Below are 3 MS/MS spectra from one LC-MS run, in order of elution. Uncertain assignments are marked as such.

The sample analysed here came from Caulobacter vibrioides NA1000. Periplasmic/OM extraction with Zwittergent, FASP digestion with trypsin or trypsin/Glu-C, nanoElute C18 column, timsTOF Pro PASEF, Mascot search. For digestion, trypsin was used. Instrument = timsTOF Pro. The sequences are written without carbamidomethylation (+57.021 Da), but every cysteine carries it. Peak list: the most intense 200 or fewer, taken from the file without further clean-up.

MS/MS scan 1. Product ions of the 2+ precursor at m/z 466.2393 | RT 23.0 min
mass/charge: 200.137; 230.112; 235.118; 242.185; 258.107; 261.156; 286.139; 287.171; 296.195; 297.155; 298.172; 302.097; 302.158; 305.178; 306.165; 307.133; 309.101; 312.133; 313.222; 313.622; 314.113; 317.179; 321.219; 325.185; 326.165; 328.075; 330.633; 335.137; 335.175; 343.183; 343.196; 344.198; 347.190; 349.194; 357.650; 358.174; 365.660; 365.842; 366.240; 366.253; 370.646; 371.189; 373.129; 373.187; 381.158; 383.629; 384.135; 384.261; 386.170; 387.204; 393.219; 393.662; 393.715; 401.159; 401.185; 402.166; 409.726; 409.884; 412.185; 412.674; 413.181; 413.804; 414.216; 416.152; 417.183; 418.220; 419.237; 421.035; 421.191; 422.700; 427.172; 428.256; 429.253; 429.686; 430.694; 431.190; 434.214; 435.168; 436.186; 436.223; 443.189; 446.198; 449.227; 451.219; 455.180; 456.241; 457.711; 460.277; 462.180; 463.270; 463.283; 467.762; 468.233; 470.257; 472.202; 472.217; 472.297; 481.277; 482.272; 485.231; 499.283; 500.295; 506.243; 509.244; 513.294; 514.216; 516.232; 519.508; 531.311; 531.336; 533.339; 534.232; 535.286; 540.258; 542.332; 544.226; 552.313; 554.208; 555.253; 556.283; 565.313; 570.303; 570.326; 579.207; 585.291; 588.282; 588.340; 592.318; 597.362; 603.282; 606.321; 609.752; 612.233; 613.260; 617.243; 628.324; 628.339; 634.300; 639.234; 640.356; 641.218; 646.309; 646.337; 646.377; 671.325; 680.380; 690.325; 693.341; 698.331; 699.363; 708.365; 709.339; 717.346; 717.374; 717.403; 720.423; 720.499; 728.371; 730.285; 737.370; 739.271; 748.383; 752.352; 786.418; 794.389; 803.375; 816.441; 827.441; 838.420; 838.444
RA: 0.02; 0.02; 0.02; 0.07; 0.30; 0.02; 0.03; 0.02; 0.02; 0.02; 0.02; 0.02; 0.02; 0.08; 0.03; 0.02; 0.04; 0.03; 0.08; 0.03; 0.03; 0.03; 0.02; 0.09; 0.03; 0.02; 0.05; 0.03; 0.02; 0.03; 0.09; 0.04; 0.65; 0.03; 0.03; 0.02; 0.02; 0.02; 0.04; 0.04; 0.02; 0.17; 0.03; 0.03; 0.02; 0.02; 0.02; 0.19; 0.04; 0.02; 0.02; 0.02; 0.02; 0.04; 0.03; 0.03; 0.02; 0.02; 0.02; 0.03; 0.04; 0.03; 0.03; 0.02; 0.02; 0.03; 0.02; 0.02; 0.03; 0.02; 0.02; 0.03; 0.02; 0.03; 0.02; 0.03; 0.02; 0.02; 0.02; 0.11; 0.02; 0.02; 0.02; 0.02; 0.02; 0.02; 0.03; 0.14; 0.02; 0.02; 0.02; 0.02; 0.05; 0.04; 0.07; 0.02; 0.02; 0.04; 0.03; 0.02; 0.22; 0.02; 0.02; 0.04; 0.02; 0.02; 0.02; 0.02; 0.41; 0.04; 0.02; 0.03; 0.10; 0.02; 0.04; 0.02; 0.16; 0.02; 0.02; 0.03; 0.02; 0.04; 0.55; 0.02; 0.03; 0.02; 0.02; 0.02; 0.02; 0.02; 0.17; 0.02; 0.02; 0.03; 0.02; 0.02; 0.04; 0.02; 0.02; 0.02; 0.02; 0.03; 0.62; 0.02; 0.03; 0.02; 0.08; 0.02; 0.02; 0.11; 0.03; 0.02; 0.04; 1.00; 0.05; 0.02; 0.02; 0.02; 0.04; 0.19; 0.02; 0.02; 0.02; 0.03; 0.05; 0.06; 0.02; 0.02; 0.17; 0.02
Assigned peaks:
347.190	y3 +KAE
460.277	y4 +I
531.311	y5 +A
646.337	y6 +D
717.374	y7 +A
816.441	y8 +V
286.139	b3 +DVA
401.159	b4 +D
472.202	b5 +A
585.291	b6 +I
513.294	y5-H2O
628.324	y6-H2O
699.363	y7-H2O
258.107	internal ADA
313.222	internal AIK
371.189	internal ADAI
384.261	internal AIKA
Match: DVADAIKAE (secure)
Modified residues: none
Elemental formula: C39H66N10O16
Error: -1.9 ppm
Protein match: Large ribosomal subunit protein bL9 (rplI, B8GVN4)
Location: 97-105
Precursor neutral mass: 930.464 Da
Specificity: one end was not made by the enzyme

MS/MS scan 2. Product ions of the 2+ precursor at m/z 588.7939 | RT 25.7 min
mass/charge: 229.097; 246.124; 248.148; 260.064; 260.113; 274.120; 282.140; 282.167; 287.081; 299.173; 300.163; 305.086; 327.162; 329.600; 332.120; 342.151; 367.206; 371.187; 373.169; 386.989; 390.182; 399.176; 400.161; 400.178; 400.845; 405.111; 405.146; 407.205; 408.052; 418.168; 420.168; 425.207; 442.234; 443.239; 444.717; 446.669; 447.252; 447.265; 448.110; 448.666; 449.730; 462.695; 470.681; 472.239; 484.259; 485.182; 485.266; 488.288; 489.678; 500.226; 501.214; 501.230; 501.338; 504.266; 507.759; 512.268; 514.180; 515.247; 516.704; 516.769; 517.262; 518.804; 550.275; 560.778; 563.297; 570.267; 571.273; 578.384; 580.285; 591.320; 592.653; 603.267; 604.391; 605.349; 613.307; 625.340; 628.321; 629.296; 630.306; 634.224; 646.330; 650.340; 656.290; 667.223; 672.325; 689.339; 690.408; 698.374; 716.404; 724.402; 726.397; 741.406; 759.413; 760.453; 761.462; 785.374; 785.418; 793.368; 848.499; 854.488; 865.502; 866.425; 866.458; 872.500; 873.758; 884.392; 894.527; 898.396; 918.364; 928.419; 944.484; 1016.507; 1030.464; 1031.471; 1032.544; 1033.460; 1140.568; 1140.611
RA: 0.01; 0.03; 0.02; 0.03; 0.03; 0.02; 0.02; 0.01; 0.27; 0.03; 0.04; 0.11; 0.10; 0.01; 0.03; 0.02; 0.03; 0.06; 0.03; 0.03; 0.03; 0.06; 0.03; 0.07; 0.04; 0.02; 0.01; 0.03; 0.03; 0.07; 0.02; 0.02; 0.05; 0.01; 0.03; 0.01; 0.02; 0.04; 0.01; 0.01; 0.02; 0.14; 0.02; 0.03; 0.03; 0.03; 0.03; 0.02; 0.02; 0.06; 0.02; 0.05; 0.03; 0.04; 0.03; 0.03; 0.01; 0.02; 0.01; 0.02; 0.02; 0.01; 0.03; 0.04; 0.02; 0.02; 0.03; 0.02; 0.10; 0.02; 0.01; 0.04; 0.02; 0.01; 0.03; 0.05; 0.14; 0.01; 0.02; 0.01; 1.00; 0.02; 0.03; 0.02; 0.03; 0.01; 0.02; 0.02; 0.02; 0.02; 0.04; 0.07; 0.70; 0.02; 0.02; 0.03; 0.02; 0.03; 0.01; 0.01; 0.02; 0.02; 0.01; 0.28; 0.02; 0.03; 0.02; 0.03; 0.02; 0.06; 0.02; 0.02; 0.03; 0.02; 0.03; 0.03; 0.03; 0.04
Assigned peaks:
442.234	y4
646.330	y6 +GF
759.413	y7 +I
872.500	y8 +L
1032.544	y9 +C
516.769	y9(2+)
305.086	b3 +GSC
418.168	b4 +L
1030.464	b10
367.206	y3-H2O
425.207	y4-NH3
628.321	y6-H2O
629.296	y6-NH3
741.406	y7-H2O
854.488	y8-H2O
507.759	y9-H2O(2+)
287.081	b3-H2O
400.161	b4-H2O
570.267	b6-H2O
390.182	a4
580.285	p-NH3(2+)
246.124	internal CL-CO
274.120	internal CL
399.176	internal GFGH
443.239	y4 isotope
1031.471	b10 isotope
Match: GSCLIGFGHTK (secure)
Modified residues: only the fixed ones
Elemental formula: C51H81N15O15S
Error: -2.1 ppm
Protein match: Ribonuclease PH (rph, B8GXP2)
Location: 26-36
Precursor neutral mass: 1175.573 Da
Specificity: one end was not made by the enzyme

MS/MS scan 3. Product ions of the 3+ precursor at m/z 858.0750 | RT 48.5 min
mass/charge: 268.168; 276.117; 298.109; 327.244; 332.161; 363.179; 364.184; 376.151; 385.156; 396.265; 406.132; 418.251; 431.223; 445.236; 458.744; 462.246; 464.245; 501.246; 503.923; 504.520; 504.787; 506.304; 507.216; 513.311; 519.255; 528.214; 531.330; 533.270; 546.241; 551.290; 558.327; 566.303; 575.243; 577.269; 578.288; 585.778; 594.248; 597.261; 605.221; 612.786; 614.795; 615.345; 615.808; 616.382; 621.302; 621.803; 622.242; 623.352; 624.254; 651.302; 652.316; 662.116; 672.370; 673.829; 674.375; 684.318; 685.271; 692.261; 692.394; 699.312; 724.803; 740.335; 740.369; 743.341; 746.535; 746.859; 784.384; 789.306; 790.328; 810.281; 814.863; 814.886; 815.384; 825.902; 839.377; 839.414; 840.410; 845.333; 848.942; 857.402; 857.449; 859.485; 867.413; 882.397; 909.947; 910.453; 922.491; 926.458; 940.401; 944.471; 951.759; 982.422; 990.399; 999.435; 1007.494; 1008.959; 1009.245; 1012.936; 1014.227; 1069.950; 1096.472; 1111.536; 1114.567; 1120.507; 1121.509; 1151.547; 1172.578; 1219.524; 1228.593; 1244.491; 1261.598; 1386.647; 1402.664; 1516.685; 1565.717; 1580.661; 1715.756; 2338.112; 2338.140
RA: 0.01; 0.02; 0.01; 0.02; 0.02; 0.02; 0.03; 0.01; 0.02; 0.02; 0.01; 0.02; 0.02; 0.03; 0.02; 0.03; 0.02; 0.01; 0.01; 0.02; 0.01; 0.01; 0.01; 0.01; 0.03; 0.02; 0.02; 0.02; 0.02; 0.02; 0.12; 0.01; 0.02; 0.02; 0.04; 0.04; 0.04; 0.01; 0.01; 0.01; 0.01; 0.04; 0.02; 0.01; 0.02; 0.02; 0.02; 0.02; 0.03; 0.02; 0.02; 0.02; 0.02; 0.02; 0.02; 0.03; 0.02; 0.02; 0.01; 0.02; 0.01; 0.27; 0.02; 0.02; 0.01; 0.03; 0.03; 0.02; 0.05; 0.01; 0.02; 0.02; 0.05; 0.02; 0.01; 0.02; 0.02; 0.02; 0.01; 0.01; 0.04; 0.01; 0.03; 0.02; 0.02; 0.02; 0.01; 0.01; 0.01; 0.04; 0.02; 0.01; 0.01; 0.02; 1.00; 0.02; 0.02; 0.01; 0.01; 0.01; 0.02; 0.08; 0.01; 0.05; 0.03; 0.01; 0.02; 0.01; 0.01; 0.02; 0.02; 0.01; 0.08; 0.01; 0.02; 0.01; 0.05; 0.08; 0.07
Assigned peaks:
363.179	y3 +MGR
462.246	y4 +V
577.269	y5 +D
740.335	y6 +Y
839.414	y7 +V
1007.494	y9 +PA
585.778	y10(2+) +Y
814.863	y15(2+)
1715.756	y16 +S
2338.112	y23
332.161	b3 +AYP
445.236	b4 +I
558.327	b5 +L
615.345	b6 +G
672.370	b7 +G
944.471	b10 +NAS
1402.664	b15
1565.717	b16 +Y
999.435	y20-NH3(2+)
926.458	b10-H2O
431.223	internal YPAV
622.242	internal P[Oxidation]SNSGY
840.410	y7 isotope
Match: AYPILGGNASP[Oxidation]SNSGYPAVYDVMGR (favoured)
Precursor neutral mass: 2571.203 Da